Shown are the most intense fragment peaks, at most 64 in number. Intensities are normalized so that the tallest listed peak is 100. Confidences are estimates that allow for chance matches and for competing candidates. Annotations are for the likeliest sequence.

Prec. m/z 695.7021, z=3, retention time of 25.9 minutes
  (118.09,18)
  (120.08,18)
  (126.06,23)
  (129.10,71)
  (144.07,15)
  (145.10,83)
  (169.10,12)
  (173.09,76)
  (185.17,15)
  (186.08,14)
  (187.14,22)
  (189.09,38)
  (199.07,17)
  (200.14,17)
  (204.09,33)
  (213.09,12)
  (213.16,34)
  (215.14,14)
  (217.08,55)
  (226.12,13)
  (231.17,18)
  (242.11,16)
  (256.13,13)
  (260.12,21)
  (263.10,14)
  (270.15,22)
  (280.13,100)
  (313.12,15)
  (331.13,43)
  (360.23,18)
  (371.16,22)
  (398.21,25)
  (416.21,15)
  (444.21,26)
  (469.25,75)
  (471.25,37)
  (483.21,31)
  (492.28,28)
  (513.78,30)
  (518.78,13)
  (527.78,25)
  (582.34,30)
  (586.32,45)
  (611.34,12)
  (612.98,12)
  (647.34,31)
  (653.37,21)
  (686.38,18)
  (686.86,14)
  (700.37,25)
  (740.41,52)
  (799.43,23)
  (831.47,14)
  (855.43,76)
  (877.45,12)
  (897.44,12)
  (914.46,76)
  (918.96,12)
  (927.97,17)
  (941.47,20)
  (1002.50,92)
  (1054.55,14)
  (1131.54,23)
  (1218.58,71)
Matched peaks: {"y1 +V": 118.09, "y2 +I": 231.17, "y8": 831.47, "y11++ +PDK": 586.32, "b2 +DT": 217.08, "b3 +N": 331.13, "b4 +L": 444.21, "b6 +KQ": 700.37, "b7 +V": 799.43, "b8 +D": 914.46, "b16++": 877.45, "b17++ +T": 927.97, "y2-H2O": 213.16, "b2-H2O": 199.07, "b3-H2O": 313.12, "b17-H2O++": 918.96, "a2": 189.09, "a4": 416.21}
Proposed sequence: DTNLKQVDPDKGQKGETIV (prob. 99%)
Mods: none
Precursor mass error: +4.6 ppm
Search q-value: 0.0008
Source protein: LHFPL tetraspan subfamily member 2 protein isoform X1 (LOC103512745, A0A3Q0J0D9)
Species: Diaphorina citri
Neutral mass: 2084.084 Da
Order not fixed by the main ion series: D1-T2, K5-Q6, P9-K11, G12-E16

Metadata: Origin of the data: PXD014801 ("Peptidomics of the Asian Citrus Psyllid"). Sample: Diaphorina citri. Note that the peptides were measured with no protease digestion. Source instrument: Orbitrap Fusion Lumos.